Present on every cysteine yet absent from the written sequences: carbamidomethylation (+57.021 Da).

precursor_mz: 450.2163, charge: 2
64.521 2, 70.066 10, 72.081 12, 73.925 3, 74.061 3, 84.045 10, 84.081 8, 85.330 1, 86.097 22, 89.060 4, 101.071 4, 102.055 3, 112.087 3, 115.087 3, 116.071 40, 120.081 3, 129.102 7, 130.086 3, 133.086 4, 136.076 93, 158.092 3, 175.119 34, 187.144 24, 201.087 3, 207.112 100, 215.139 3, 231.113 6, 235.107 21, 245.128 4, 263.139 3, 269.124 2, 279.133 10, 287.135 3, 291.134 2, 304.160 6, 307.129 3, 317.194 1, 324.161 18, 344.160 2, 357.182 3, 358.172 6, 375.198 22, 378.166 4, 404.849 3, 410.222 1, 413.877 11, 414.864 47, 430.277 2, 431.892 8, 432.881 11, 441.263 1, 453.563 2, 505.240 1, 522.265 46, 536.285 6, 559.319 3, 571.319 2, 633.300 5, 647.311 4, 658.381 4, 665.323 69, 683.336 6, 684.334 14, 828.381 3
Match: AYE(me)FAER, probability 90%
Modifications: methylation on E3
Formula: C41H58N10O13
Precursor error: -0.5 ppm
Share of listed intensity explained: 61%
Residues the ladder does not order: none
Peak identities:
64.521 2 ?, 70.066 10 ?, 72.081 12 ?, 73.925 3 ?, 74.061 3 ?, 84.045 10 imm E-H2O, 84.081 8 ?, 85.330 1 ?, 86.097 22 ?, 89.060 4 ?, 101.071 4 ?, 102.055 3 imm E, 112.087 3 imm R-NH3, 115.087 3 ?, 116.071 40 ?, 120.081 3 imm F, 129.102 7 ?, 130.086 3 ?, 133.086 4 ?, 136.076 93 imm Y, 158.092 3 y1-NH3, 175.119 34 y1, 187.144 24 ?, 201.087 3 internal-AE, 207.112 100 a2, 215.139 3 ?, 231.113 6 ?, 235.107 21 b2, 245.128 4 ?, 263.139 3 internal-E(me)F-CO, 269.124 2 ?, 279.133 10 internal-YE(me)-CO, 287.135 3 y2-NH3, 291.134 2 internal-E(me)F, 304.160 6 y2, 307.129 3 internal-YE(me), 317.194 1 ?, 324.161 18 y5-H2O++, 344.160 2 ?, 357.182 3 ?, 358.172 6 y3-NH3, 375.198 22 y3, 378.166 4 b3, 404.849 3 ?, 410.222 1 ?, 413.877 11 ?, 414.864 47 ?, 430.277 2 ?, 431.892 8 ?, 432.881 11 ?, 441.263 1 ?, 453.563 2 ?, 505.240 1 y4-NH3, 522.265 46 y4, 536.285 6 ?, 559.319 3 ?, 571.319 2 ?, 633.300 5 ?, 647.311 4 y5-H2O, 658.381 4 ?, 665.323 69 y5, 683.336 6 ?, 684.334 14 ?, 828.381 3 y6

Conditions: Taxon: Mus musculus. Proteins were digested with trypsin. Acquisition details: instrument Q Exactive, fragmentation HCD.